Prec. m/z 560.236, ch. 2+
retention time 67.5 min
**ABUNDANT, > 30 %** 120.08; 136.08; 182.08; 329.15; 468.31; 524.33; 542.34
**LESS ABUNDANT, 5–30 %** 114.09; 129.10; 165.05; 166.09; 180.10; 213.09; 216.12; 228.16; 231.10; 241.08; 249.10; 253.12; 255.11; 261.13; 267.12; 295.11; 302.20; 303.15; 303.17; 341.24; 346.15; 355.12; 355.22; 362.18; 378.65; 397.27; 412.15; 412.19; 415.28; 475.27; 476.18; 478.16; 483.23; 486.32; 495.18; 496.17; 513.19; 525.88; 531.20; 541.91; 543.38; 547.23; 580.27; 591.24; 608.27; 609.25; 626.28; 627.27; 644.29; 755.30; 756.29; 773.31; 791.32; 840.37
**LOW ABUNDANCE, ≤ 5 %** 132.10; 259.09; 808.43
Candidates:
- EENGTIM(+15.99)FY (99%)
PTMs: oxidation on M7
Calculated mass: 1118.4590 Da
Order not shown by the fragments: N3-T5
Assignments:
120.08: imm(F)
136.08: imm(Y)
182.08: y1
231.10: a2
241.08: b2-H2O
259.09: b2
329.15: y2
355.12: b3-H2O
412.15: b4-H2O
412.19: y3-CH4SO
476.18: y3
513.19: b5-H2O
531.20: b5
626.28: b6-H2O
627.27: b6-NH3
644.29: b6
773.31: b7-H2O
791.32: b7

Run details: The analysed material came from Homo sapiens. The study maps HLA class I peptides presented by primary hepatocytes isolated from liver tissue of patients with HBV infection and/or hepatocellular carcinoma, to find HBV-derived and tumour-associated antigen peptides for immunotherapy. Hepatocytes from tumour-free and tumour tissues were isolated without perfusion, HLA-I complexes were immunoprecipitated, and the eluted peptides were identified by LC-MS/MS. Sample details: extract: HLA-I bound peptides (immunoprecipitation). These peptides were analyzed without prior protease digestion. How were the spectra acquired? On Orbitrap Fusion Lumos, using HCD.